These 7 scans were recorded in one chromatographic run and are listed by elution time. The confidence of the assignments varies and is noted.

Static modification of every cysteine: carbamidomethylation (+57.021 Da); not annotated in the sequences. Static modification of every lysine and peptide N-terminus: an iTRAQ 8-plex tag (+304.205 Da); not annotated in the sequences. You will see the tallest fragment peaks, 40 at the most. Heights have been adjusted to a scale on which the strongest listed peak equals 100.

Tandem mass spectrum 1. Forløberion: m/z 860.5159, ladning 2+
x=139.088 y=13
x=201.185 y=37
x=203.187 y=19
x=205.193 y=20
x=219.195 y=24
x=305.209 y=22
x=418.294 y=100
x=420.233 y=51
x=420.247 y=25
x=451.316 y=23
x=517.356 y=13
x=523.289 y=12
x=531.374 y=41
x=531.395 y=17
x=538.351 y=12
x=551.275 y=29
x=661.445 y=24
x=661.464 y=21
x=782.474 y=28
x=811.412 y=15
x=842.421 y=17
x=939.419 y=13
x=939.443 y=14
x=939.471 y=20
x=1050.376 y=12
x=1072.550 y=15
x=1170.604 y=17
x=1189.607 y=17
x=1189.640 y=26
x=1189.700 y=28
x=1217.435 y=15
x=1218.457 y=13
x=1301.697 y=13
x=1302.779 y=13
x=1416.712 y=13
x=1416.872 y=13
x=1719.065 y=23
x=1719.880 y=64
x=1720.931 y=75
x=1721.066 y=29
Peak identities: 451.316 -> y1; 661.464 -> y3; 1302.779 -> y9; 418.294 -> b1; 531.374 -> b2; 305.209 -> tag ion
Potential peptides:
* LLPESSQPLK (prob. 90%)
Error: -12.8 ppm
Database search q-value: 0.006
Order not shown by the fragments: P3-Q7, P8-L9

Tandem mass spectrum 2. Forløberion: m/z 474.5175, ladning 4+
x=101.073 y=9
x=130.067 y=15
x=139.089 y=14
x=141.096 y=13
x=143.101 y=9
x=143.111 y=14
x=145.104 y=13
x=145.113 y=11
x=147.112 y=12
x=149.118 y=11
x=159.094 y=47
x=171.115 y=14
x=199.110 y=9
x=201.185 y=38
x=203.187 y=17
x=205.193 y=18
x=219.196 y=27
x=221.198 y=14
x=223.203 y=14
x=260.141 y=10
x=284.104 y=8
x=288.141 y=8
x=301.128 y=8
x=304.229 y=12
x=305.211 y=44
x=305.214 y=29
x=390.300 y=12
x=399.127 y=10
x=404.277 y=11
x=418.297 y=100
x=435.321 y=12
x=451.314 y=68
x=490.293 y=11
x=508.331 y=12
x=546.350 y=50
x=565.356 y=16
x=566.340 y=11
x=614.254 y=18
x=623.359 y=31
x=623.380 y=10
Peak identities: 451.314 -> y1; 566.340 -> y2; 623.359 -> y3; 418.297 -> b1; 546.350 -> b2; 390.300 -> a1; 614.254 -> internal PTWND; 305.211 -> tag ion
Potential peptides:
* LQPTWNDLGDK (prob. 95%)
Error: -0.0 ppm
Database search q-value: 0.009
Order not shown by the fragments: P3-L8

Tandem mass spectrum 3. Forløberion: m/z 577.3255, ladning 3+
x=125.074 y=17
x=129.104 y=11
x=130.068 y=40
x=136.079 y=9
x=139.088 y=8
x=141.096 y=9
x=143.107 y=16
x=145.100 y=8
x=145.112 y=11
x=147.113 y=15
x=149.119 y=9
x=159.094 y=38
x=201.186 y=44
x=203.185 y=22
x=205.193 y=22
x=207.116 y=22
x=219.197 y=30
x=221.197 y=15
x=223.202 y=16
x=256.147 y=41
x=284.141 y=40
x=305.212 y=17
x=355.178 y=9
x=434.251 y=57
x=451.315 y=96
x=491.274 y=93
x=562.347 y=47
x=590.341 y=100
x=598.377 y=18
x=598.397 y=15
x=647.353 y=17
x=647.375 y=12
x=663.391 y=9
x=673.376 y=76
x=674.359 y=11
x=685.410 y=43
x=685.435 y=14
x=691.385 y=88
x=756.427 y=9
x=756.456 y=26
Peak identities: 451.315 -> y1; 598.377 -> y2; 685.410 -> y3; 756.456 -> y4; 434.251 -> b1; 491.274 -> b2; 590.341 -> b3; 691.385 -> b4; 673.376 -> b4-H2O; 562.347 -> a3; 663.391 -> a4; 159.094 -> Imm-W; 305.212 -> tag ion
Potential peptides:
* EGVTPWASFK (prob. 99%)
Error: -6.6 ppm
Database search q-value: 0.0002
Order not shown by the fragments: P5-W6

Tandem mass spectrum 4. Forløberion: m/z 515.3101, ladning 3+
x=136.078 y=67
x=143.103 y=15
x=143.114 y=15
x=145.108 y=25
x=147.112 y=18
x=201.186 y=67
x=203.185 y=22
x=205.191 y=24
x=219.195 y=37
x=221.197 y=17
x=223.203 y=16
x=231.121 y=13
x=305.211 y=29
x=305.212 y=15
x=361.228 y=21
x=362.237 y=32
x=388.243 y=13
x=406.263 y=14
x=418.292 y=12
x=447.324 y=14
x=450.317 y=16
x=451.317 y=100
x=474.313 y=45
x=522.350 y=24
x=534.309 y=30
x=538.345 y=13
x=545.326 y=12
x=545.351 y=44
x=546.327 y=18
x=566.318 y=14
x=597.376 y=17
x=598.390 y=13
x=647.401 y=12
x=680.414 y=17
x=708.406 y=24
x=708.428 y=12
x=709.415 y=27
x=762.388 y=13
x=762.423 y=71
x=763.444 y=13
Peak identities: 451.317 -> y1; 538.345 -> y2; 566.318 -> b2; 305.212 -> tag ion
Potential peptides:
* FNIDLVSK (prob. 60%)
* TRNSSRSK (prob. 10%)
* none of these (prob. 30%)
The evidence is split between these peptides.

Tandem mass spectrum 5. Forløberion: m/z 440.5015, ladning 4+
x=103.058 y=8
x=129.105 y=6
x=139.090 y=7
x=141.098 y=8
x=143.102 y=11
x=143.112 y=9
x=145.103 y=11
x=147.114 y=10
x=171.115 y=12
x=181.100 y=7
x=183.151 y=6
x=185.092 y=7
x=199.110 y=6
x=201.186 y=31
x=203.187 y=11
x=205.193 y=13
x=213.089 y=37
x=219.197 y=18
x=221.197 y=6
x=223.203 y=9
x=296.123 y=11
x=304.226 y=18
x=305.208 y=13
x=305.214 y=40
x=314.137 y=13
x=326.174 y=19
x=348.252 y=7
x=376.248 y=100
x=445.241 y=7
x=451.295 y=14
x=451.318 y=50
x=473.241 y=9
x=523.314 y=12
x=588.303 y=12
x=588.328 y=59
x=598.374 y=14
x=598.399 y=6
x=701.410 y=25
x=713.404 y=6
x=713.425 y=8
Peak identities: 451.318 -> y1; 598.374 -> y2; 713.404 -> y3; 376.248 -> b1; 588.328 -> b3; 701.410 -> b4; 348.252 -> a1; 473.241 -> internal PDLF; 305.214 -> tag ion
Potential peptides:
* APDLFPTDFK (prob. 99%)
Error: -2.5 ppm
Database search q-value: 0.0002
Order not shown by the fragments: P2-D3, F5-T7

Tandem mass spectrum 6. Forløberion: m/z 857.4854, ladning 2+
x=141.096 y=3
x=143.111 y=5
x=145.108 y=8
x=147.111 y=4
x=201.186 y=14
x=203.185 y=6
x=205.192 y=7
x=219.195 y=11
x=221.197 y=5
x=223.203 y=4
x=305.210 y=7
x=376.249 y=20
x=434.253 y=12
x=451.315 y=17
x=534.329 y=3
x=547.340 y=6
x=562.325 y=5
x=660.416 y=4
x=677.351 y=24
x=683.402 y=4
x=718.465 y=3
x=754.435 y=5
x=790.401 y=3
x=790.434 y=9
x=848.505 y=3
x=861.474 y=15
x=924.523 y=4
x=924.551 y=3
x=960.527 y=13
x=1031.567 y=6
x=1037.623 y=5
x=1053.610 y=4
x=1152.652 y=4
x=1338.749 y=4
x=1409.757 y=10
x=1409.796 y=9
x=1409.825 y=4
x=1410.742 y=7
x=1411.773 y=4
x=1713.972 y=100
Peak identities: 451.315 -> y1; 683.402 -> y3; 754.435 -> y4; 924.551 -> y6; 1037.623 -> y7; 1152.652 -> y8; 1338.749 -> y9; 376.249 -> b1; 562.325 -> b2; 677.351 -> b3; 790.434 -> b4; 861.474 -> b5; 960.527 -> b6; 1031.567 -> b7; 534.329 -> a2; 1713.972 -> p; 305.210 -> tag ion
Potential peptides:
* AWDIAVATMK (prob. 99%)
Error: -10.6 ppm
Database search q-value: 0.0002
Order not shown by the fragments: T8-M9

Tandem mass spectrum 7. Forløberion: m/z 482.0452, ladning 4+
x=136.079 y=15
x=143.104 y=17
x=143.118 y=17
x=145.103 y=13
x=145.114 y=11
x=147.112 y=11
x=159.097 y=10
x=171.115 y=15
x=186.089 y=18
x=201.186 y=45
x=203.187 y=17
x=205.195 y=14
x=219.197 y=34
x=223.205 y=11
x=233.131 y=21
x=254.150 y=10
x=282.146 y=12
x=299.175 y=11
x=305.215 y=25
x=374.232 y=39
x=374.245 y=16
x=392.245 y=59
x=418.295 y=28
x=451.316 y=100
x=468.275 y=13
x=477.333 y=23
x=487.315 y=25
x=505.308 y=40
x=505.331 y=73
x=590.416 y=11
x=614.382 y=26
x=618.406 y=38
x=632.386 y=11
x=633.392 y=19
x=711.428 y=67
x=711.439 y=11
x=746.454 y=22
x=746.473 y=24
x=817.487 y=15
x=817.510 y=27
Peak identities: 451.316 -> y1; 614.382 -> y2; 711.439 -> y3; 505.308 -> y6^2+; 392.245 -> b1; 505.331 -> b2; 618.406 -> b3; 746.473 -> b4; 817.510 -> b5; 487.315 -> b2-H2O; 477.333 -> a2; 590.416 -> a3; 143.118 -> internal AV-CO; 171.115 -> internal AV; 186.089 -> internal AN; 305.215 -> tag ion
Potential peptides:
* SLLQAVANLPYK (prob. 99%)
Error: -4.7 ppm
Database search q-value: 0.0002
Order not shown by the fragments: A7-L9

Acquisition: Species: Felis catus. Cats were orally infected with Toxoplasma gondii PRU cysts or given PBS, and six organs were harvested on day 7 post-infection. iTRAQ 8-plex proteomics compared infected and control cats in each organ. Conditions of this sample: time: 7 days post-infection. Protease for the digest: trypsin. Mass spectrometer used: TripleTOF 5600.